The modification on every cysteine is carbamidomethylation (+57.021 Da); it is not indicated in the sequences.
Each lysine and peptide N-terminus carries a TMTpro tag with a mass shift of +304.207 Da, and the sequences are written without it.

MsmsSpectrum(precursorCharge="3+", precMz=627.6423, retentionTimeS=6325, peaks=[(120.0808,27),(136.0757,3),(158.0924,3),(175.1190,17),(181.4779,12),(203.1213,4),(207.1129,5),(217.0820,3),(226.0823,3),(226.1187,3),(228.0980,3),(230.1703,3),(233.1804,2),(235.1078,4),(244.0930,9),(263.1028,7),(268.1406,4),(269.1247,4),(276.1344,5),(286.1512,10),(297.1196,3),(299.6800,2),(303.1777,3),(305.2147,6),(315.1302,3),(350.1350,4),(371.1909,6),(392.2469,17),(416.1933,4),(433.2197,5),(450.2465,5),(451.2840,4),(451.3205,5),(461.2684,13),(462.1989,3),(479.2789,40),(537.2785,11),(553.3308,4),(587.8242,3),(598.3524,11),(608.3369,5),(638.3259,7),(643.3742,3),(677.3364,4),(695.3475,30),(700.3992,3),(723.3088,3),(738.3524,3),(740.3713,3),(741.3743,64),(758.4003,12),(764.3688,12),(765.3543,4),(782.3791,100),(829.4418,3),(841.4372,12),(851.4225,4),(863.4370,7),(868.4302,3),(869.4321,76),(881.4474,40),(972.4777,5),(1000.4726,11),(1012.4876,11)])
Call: SSFDQMVSGTSFQR (very high, 99%)
Calculated mass: 1879.9059 Da; Bonds covered: 12 of 13; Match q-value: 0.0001; Precursor neutral mass: 1879.905 Da
Peak labels:
y1 175.1190
y2 303.1777
y3 450.2465
y4 537.2785
y5 638.3259
y6 695.3475
y7 782.3791
y8 881.4474
y9 1012.4876
b1 392.2469
b2 479.2789
b4 741.3743
b5 869.4321
b6 1000.4726
y1-NH3 158.0924
y2-NH3 286.1512
y3-NH3 433.2197
y6-H2O 677.3364
y7-H2O 764.3688
y7-NH3 765.3543
y8-H2O 863.4370
b2-H2O 461.2684
b3-H2O 608.3369
b5-H2O 851.4225
a2 451.2840
a3 598.3524
a5 841.4372
a6 972.4777
internal-SF-CO 207.1129
internal-SF 235.1078
internal-DQ 244.0930
internal-FD 263.1028
internal-FQ 276.1344
internal-SFD 350.1350
immonium F 120.0808
whole tag 305.2147

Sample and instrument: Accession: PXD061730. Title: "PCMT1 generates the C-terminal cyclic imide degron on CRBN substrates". Species listed for the study: Homo sapiens and Mus musculus. The sample: run type: fraction series; material: hippocampus; tmt channels: wild type and Crbn knockout mice (4 each); fraction: 14. The proteins were cleaved with trypsin. For these measurements the instrument was Orbitrap Eclipse and fragmentation was done by HCD.